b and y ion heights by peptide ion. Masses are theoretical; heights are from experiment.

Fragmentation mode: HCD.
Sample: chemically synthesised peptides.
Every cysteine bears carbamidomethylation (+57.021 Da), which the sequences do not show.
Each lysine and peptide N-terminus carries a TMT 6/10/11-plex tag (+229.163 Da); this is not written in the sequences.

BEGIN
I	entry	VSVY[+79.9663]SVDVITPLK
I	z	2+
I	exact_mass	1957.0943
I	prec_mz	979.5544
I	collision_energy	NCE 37
MZ height ion
586.413 100 y3
376.276 54 y1
329.239 48 b1
687.460 45 y4
1059.496 41 b7
416.271 33 b2
1158.565 20 b8
515.339 19 b3
800.544 16 y5
899.613 16 y6
758.369 13 b4
1014.640 11 y7
1271.649 10 b9
845.401 9 b5
944.469 8 b6
489.360 5 y2
1200.740 4 y9
1443.770 4 y10
1113.708 3 y8
END

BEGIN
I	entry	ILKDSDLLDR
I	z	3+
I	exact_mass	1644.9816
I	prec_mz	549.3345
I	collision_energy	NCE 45
MZ height ion
175.119 100 y1
565.845 68 b6++
516.314 46 y4
343.254 26 b1
718.373 26 y6
464.815 16 b4++
456.338 11 b2
290.146 7 y2
407.302 6 b3++
833.400 6 y7
403.230 5 y3
508.331 4 b5++
622.387 4 b7++
631.341 4 y5
652.375 4 y9++
736.442 3 b9++
595.833 1 y8++
END

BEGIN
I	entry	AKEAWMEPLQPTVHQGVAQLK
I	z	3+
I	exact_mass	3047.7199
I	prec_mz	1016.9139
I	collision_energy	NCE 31
MZ height ion
821.955 100 b10++
1406.832 73 y11
703.919 67 y11++
844.545 67 y6
1109.663 60 y8
1304.707 60 b7
972.604 53 y7
652.857 47 b7++
757.926 40 b9++
873.017 40 y14++
555.335 33 y8++
688.456 33 y4
1642.903 33 b10
701.384 27 b8++
1039.069 27 b14++
1103.098 27 b15++
376.276 20 y1
787.508 20 b3
1044.624 20 b5
1175.665 20 b6
1514.844 20 b9
489.360 13 y2
588.336 13 b6++
617.418 13 y3
921.005 13 b12++
970.539 13 b13++
1131.617 13 y18++
858.545 7 b4
1181.143 7 b17++
1208.731 7 y9
1309.779 7 y10
END

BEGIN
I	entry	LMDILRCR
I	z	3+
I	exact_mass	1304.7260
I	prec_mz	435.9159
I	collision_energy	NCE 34
MZ height ion
359.213 100 y5++
589.322 54 b3
343.254 8 b1
474.295 7 b2
175.119 6 y1
335.150 6 y2
702.406 6 b4
482.247 5 y7++
486.299 4 b6++
302.671 2 y4++
416.727 1 y6++
END

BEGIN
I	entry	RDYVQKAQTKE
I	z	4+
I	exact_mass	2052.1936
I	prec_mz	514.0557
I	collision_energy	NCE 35
MZ height ion
251.153 100 b2++
606.366 79 y3
483.286 65 b8+++
645.893 57 y7++
581.863 54 y6++
505.318 48 y2
776.959 45 y9++
734.425 37 y4
805.462 35 y5
416.920 33 b6+++
440.599 28 b7+++
446.248 24 b5++
695.427 20 y8++
382.219 17 b4++
386.271 17 b1
332.684 16 b3++
516.968 16 b9+++
660.395 16 b7++
193.639 15 b1++
624.877 13 b6++
774.949 11 b9++
724.425 9 b8++
148.060 7 y1
END

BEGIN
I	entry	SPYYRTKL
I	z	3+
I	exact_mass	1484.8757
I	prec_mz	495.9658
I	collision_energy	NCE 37
MZ height ion
577.318 100 b3
317.202 68 b1
585.348 60 y7++
590.407 59 y3
489.360 40 y2
448.745 22 b5++
740.382 17 b4
455.290 7 y5++
132.102 5 y1
373.758 5 y4++
997.530 5 b6
414.255 4 b2
536.821 4 y6++
END

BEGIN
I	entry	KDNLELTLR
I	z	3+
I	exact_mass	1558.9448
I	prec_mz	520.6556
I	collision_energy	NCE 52
MZ height ion
175.119 100 y1
351.731 82 b2++
408.753 72 b3++
529.816 17 b5++
465.295 16 b4++
502.335 16 y4
288.203 14 y2
389.251 9 y3
744.461 9 y6
372.734 7 y6++
631.377 7 y5
858.504 7 y7
294.218 6 b1++
816.498 4 b3
702.455 3 b2
587.428 2 b1
586.358 1 b6++
929.582 1 b4
973.531 1 y8
END

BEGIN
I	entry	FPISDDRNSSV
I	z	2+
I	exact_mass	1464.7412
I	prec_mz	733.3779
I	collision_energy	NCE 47
MZ height ion
377.239 100 b1
677.321 50 y6
562.294 46 y5
545.262 20 y10++
474.291 18 b2
587.375 18 b3
1089.517 14 y10
789.434 11 b5
205.118 9 y2
904.461 8 b6
118.086 6 y1
674.407 6 b4
879.380 6 y8
992.464 4 y9
792.348 3 y7
292.150 2 y3
END

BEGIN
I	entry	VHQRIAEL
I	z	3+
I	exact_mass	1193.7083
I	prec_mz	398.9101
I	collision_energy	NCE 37
MZ height ion
375.732 100 b4++
329.239 43 b1
132.102 30 y1
467.793 26 b6++
432.274 24 b5++
466.298 19 b2
532.314 13 b7++
233.652 8 b2++
297.682 7 b3++
594.356 5 b3
729.425 5 y6
601.367 4 y5
750.457 2 b4
END

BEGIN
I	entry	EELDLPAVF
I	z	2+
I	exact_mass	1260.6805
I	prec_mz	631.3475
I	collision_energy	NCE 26
MZ height ion
829.450 100 b5
997.540 82 b7
716.366 23 b4
433.245 10 y4
265.155 9 y2
166.086 6 y1
1096.609 6 b8
926.503 2 b6
601.339 1 b3
END

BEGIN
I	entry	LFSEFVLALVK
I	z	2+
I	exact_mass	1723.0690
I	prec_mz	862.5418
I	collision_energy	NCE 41
MZ height ion
376.276 100 y1
343.254 76 b1
853.466 53 b5
706.397 51 b4
952.534 39 b6
490.323 27 b2
1065.618 26 b7
659.465 24 y4
475.344 22 y2
1136.655 20 b8
577.355 17 b3
588.428 15 y3
772.549 13 y5
1018.686 6 y7
871.618 5 y6
END